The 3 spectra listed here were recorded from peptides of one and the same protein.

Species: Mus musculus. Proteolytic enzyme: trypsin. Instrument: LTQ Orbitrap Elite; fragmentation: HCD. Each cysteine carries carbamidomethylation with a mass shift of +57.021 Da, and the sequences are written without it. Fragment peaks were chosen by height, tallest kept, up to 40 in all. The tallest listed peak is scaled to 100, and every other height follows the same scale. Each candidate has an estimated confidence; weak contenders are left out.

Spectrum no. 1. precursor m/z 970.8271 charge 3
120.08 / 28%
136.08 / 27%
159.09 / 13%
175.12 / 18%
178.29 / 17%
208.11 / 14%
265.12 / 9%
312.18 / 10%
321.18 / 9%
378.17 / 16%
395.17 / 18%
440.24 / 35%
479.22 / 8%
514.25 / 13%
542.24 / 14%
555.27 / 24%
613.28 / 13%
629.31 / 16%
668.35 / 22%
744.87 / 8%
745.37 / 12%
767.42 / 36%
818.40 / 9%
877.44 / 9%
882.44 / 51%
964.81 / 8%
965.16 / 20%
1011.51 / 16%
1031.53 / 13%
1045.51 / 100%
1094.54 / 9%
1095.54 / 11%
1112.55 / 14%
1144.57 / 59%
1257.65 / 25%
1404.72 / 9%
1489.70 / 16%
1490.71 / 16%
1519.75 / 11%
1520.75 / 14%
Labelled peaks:
* 120.08 = imm F
* 136.08 = imm Y
* 159.09 = imm W
* 175.12 = y1
* 208.11 = b2-18
* 265.12 = int(TY)
* 312.18 = y2
* 378.17 = int(YVD)
* 395.17 = b3-17
* 440.24 = y3
* 479.22 = int(TYVD)
* 514.25 = y8-18^2+
* 542.24 = b4-17
* 555.27 = y4
* 613.28 = b5-17
* 668.35 = y5
* 744.87 = b13-18^2+
* 745.37 = b13-17^2+
* 767.42 = y6
* 818.40 = b14-18^2+
* 882.44 = y7
* 964.81 = parent-18^3+
* 965.16 = parent-17^3+
* 1011.51 = b9-17
* 1045.51 = y8
* 1112.55 = y18^2+
* 1144.57 = y9
* 1257.65 = y10
* 1404.72 = y11
* 1489.70 = b13-17
* 1490.71 = b13-17 13C
* 1519.75 = y12
* 1520.75 = y12 13C
Putative peptide: QPWFAGNKVTYVDFLVYDVLDQHR 99%

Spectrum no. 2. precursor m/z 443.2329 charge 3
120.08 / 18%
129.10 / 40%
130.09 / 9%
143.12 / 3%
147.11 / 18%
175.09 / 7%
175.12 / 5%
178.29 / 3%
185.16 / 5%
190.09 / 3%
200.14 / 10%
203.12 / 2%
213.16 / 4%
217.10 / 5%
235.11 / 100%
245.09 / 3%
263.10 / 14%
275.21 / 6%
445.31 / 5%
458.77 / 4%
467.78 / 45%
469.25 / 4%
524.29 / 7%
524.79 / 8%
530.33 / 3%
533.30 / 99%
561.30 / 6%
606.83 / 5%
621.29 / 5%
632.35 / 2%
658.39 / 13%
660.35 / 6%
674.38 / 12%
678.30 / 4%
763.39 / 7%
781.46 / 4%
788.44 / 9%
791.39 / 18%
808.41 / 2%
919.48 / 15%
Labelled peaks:
* 120.08 = imm F
* 129.10 = y1-18
* 130.09 = y1-17
* 147.11 = y1
* 235.11 = a2
* 245.09 = b2-18
* 263.10 = b2
* 275.21 = y2
* 445.31 = y4
* 458.77 = y8-18^2+
* 467.78 = y8^2+
* 524.29 = y9-18^2+
* 524.79 = y9-18^2+ 13C
* 533.30 = y9^2+
* 606.83 = y10^2+
Putative peptide: DFMGRFEGLKK 99%

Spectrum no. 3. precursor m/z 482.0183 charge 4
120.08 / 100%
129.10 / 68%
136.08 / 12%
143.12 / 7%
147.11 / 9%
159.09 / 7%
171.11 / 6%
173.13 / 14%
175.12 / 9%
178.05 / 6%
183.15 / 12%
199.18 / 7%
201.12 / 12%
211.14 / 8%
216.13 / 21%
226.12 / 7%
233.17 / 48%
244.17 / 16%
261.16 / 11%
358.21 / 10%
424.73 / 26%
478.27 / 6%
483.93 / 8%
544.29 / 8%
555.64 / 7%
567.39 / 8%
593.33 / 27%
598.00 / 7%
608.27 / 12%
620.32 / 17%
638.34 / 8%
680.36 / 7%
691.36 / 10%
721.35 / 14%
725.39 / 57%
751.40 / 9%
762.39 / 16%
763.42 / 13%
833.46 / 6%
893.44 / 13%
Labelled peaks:
* 120.08 = imm F
* 129.10 = y1-18
* 147.11 = y1
* 159.09 = imm W
* 173.13 = int(LS-28)
* 183.15 = int(PI-28)
* 201.12 = int(LS)
* 211.14 = int(PI)
* 216.13 = int(SK)
* 233.17 = a2
* 244.17 = y2
* 261.16 = b2
* 358.21 = y3
* 483.93 = y12^3+
* 544.29 = y4
* 555.64 = y14^3+
* 593.33 = y15^3+
* 620.32 = y10^2+
* 691.36 = y5
* 725.39 = y12^2+
* 762.39 = y6
* 893.44 = y7
Putative peptide: FLSKPIFAKMAFWNPK 99%

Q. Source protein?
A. Glutathione S-transferase Mu 2 (Gstm2, P15626).

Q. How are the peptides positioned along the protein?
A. QPWFAGNKVTYVDFLVYDVLDQHR (145-168), DFMGRFEGLKK (183-193), FLSKPIFAKMAFWNPK (203-218).

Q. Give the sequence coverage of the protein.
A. The peptides include 51 of the 218 residues of the protein (23%).